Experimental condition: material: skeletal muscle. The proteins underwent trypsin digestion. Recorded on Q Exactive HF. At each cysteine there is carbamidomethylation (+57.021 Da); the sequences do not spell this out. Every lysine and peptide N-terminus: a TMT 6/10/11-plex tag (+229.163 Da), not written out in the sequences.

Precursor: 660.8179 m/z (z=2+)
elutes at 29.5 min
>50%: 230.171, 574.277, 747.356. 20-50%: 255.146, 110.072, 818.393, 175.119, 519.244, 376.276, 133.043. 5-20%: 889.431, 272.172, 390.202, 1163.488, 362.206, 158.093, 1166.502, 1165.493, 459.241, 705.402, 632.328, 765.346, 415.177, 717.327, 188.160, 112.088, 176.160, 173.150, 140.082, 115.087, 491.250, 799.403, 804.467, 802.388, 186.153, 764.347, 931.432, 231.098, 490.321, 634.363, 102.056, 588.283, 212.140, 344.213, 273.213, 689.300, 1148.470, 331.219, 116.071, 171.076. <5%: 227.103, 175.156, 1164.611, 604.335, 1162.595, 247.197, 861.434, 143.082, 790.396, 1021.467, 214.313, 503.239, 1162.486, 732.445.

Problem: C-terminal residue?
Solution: Arginine (R)

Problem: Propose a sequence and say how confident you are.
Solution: CELDAACPR
Estimated probability: 99%
Next best: -

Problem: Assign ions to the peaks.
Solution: [(175.119, "y1"), (272.172, "y2"), (503.239, "y4"), (574.277, "y5"), (689.300, "y6"), (802.388, "y7"), (931.432, "y8"), (390.202, "b1"), (519.244, "b2"), (632.328, "b3"), (747.356, "b4"), (818.393, "b5"), (889.431, "b6"), (158.093, "y1-NH3"), (255.146, "y2-NH3"), (415.177, "y3-NH3"), (362.206, "a1"), (491.250, "a2"), (604.335, "a3"), (790.396, "a5"), (861.434, "a6"), (115.087, "int(AA-CO)"), (143.082, "int(AA)"), (102.056, "immonium E"), (112.088, "immonium R-NH3"), (133.043, "immonium C(cam)"), (230.171, "cleaved tag")]

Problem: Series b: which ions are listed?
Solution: b1, b2, b3, b4, b5 and b6.

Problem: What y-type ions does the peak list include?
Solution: y1, y2, y4, y5, y6, y7 and y8.

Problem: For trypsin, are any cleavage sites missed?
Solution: Missed cleavages: none.